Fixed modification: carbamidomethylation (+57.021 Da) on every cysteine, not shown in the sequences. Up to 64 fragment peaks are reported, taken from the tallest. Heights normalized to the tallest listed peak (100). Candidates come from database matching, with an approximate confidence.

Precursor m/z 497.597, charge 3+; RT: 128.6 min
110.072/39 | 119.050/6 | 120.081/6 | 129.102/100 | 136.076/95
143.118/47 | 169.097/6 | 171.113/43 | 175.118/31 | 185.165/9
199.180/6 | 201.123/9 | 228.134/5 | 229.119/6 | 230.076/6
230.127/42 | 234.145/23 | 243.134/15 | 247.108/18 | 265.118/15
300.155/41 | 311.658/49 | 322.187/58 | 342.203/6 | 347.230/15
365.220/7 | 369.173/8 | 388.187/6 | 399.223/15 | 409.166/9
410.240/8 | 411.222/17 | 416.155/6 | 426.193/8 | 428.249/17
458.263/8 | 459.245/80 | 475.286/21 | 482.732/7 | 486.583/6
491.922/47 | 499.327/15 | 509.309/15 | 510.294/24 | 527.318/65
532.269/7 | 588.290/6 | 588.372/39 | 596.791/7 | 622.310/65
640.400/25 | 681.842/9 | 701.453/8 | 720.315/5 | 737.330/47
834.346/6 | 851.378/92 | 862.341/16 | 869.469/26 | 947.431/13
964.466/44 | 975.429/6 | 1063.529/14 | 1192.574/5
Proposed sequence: KGLEVINDYHFR (confidence 0.99)
Modifications: none | Molecular formula: C68H103N19O19 | Intensity explained: 79% | Neutral mass: 1489.769 Da | Order not shown by the fragments: G2-L3
Annotated peaks:
110.072 immonium H
120.081 immonium F
136.076 immonium Y
143.118 GL-28 internal
169.097 b2-17
171.113 GL internal
175.118 y1
201.123 EV-28 internal
228.134 IN internal
229.119 EV internal
230.076 ND internal
230.127 y3^2+
243.134 LE internal
300.155 GLE internal
311.658 y4^2+
322.187 y2
342.203 LEV internal
369.173 y5^2+
399.223 GLEV internal
410.240 b4-18
411.222 b4-17
416.155 DYH internal
426.193 y6^2+
428.249 b4
459.245 y3
482.732 y7^2+
491.922 parent-17^3+
499.327 a5
509.309 b5-18
510.294 b5-17
527.318 b5
532.269 y8^2+
596.791 y9^2+
622.310 y4
640.400 b6
681.842 y11^2+
720.315 y5-17
737.330 y5
834.346 y6-17
851.378 y6
869.469 b8
947.431 y7-17
964.466 y7
1063.529 y8
1192.574 y9

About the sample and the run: Derived from Homo sapiens. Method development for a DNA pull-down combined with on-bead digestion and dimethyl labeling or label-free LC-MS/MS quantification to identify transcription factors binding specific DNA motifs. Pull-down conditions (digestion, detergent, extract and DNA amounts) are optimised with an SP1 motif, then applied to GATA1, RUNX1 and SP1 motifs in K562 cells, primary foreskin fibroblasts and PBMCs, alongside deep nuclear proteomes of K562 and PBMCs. Recorded for this sample: material: peripheral blood mononuclear cell nuclear extract; treatment: none (nuclear proteome); extract: nuclear extract, FASP digest; method: label-free, SAX fractionation; fraction: SAX pH 8. Fragmentation technique: HCD.